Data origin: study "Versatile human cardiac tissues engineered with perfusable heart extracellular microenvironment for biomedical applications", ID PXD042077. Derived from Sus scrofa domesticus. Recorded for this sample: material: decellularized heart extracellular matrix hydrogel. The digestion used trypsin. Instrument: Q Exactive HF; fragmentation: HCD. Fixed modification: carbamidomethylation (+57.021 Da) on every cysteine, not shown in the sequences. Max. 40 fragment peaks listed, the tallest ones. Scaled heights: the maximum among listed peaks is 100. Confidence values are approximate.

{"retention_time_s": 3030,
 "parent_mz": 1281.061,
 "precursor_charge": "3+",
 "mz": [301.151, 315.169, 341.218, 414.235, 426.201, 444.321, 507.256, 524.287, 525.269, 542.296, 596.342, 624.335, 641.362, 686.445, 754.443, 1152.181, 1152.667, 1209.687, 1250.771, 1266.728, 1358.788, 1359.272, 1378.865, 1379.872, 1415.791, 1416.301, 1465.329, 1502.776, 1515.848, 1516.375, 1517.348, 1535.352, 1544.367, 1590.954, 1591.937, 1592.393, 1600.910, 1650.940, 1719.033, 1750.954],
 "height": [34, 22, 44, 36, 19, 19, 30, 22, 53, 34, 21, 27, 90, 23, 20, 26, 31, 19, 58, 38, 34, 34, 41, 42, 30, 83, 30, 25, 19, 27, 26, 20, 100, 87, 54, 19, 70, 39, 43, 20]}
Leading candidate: VQLSNVLGTVDAILDVEIQDKPDKPTGPIVIEALLK, 90%
Molecular formula: C173H294N42O55; Calculated mass: 3840.1500 Da; Explained intensity: 75%; Bonds covered: 15 of 35; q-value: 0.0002; Precursor neutral mass: 3840.161 Da
Peak annotations: int(SNV) at 301.15, int(LSN) at 315.17, b3 at 341.22, int(LSNV) at 414.24, y4 at 444.32, b5-H2O at 524.29, b5-NH3 at 525.27, b5 at 542.30, b6-NH3 at 624.34, b6 at 641.36, y6 at 686.45, b7 at 754.44, y21^2 at 1152.18, y22^2 at 1209.69, y12 at 1250.77, y13 at 1378.87, y13+i at 1379.87, y26^2 at 1415.79, y26^2+i at 1416.30, y27^2 at 1465.33, y28^2 at 1515.85, y29-H2O^2 at 1535.35, y29^2 at 1544.37, y15 at 1590.95, y30-NH3^2 at 1592.39, y30^2 at 1600.91, y16 at 1719.03, y33^2 at 1750.95